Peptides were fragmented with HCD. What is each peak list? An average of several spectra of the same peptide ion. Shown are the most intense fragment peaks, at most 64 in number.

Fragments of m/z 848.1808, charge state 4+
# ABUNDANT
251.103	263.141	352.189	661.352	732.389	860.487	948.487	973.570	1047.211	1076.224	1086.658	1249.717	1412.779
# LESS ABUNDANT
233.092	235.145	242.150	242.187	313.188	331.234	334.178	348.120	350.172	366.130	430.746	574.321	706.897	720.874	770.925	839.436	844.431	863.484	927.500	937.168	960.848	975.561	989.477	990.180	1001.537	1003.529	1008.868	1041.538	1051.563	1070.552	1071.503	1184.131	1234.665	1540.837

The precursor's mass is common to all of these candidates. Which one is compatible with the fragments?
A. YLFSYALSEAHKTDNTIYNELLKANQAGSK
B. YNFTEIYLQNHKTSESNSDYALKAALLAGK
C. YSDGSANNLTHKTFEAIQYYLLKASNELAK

C fits best. Matched ions (b and y): 2 for A, 1 for B and 25 for C.

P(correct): 99%
Labelled peaks:
ion	m/z
y7	732.389
b2	251.103
y8	860.487
y9	973.570
y28^3+	1047.211
y10	1086.658
y11	1249.717
y12	1412.779
y29^3+	1076.224
y6	661.352
y27^3+	1008.868
b3-H2O	348.120
y18^2+	1051.563
y13	1540.837
y3	331.234
b3	366.130
y13^2+	770.925
y20^2+	1184.131
b18^2+	989.477
y24^3+	937.168
y25^3+	960.848
y12^2+	706.897
b2-H2O	233.092
y5	574.321
y16^2+	927.500
y21^2+	1234.665
IQ internal	242.150
y8^2+	430.746
LK internal	242.187
AIQ internal	313.188